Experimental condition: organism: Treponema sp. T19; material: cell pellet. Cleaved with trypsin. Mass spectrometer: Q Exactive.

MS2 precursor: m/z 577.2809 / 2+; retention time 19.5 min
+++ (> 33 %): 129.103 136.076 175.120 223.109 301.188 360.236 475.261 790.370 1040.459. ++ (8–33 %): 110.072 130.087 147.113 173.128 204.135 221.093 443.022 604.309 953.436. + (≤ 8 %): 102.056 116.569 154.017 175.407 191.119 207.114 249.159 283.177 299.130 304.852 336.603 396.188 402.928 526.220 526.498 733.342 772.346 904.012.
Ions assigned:
mz,ion
136.08,imm. Y
790.37,y7
360.24,y3
175.12,y1
1040.46,y9
475.26,y4
173.13,a2
604.31,y5
953.44,y8
221.09,internal-YG
772.35,y7-H2O
102.06,imm. E
733.34,y6
Best hit: ISYGEEN(deam)GKR - 99%
Modifications: deamidation on N7 | Precursor mass error: +5.3 ppm | Bonds covered: 8 of 9 | Observed mass: 1152.547 Da